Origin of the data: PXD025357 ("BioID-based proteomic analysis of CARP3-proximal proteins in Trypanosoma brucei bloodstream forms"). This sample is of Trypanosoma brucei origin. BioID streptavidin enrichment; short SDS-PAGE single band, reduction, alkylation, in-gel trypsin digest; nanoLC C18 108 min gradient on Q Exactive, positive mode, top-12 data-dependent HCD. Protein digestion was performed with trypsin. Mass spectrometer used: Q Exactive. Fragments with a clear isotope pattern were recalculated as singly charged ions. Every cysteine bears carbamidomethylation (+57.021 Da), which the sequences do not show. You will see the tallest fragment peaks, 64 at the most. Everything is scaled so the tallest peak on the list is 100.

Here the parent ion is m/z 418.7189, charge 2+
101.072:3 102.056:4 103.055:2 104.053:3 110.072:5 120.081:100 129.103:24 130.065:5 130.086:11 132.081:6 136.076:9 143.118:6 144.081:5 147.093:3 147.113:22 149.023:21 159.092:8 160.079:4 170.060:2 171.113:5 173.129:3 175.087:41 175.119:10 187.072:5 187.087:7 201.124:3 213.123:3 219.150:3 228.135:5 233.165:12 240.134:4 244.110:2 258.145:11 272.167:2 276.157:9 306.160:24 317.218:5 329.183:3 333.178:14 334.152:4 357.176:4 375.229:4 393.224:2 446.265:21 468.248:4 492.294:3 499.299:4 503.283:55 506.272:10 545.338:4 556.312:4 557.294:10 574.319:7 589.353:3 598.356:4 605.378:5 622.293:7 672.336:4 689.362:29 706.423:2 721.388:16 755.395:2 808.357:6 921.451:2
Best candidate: FWGLGEK, 99%
Modifications: none | Precursor error: +0.5 ppm | From protein: Thioredoxin, putative (Tb04.1H19.870, Q584E2) | Neutral mass: 835.423 Da
Assignments: 147.11 [y1], 276.16 [y2], 333.18 [y3], 446.27 [y4], 503.28 [y5], 689.36 [y6], 334.15 [b2], 129.10 [y1-H2O], 130.09 [y1-NH3], 258.15 [y2-H2O], 672.34 [y6-NH3], 306.16 [a2], 143.12 [internal GL-CO], 171.11 [internal GL], 187.07 [internal GE], 228.14 [internal GLG], 244.11 [internal WG], 357.18 [internal GLGE], 102.06 [Imm-E], 120.08 [Imm-F], 159.09 [Imm-W]